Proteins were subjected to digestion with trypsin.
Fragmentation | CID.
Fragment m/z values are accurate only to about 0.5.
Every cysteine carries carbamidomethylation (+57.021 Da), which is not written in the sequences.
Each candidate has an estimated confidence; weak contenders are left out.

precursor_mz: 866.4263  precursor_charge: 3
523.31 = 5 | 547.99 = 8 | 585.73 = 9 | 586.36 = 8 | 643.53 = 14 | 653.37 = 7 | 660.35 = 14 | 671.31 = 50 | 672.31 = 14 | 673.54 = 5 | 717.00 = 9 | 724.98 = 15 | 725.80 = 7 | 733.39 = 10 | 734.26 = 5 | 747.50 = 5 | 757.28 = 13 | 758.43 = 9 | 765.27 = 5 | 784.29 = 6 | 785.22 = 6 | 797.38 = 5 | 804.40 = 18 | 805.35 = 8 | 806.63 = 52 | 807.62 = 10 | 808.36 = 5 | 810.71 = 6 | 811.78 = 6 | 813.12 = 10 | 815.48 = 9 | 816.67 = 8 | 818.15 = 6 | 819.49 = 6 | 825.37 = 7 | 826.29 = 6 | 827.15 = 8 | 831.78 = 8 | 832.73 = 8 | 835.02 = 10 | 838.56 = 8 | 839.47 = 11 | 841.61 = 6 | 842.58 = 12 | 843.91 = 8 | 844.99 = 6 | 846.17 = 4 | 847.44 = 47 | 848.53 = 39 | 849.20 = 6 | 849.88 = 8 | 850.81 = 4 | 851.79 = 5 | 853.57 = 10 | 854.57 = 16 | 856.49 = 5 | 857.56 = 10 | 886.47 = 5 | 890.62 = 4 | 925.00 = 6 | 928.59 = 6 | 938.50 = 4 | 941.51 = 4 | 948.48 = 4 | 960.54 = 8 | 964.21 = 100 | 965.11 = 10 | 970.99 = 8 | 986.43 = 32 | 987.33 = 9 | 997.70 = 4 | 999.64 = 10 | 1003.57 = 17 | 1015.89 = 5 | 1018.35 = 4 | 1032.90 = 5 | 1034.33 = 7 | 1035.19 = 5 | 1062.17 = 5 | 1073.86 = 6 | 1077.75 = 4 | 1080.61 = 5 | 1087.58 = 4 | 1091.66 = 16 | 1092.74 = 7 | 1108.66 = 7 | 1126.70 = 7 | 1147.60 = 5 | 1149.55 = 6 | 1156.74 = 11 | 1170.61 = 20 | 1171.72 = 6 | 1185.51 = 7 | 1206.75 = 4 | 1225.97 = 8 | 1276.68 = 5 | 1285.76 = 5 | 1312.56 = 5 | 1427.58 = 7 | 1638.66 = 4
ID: TEDPDLPAFYYDPLINPITSTSK [very strong, 99%]
Mods: none
Calculated monoisotopic mass: 2596.2585 Da
Precursor mass error: -0.5 ppm
Explained intensity: 43%
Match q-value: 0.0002
Observed mass: 2596.257 Da
Order taken from the database: T1-D3, P4-L6, P7-A8, P13-L14, P17-I18, T19-K23
Fragment annotation:
* 523.31 = y(5)
* 585.73 = y(11)^2
* 643.53 = y(12)^2
* 671.31 = b(6)
* 672.31 = b(6) iso1
* 724.98 = y(13)^2
* 733.39 = y(7)
* 734.26 = y(7) iso1
* 806.63 = y(14)^2
* 819.49 = b(14)^2
* 839.47 = b(8)
* 847.44 = y(8)
* 960.54 = y(9)
* 964.21 = y(17)^2
* 986.43 = b(9)
* 987.33 = b(9) iso1
* 1126.70 = y(20)^2
* 1149.55 = b(10)
* 1170.61 = y(11)
* 1171.72 = y(11) iso1
* 1285.76 = y(12)
* 1312.56 = b(11)
* 1427.58 = b(12)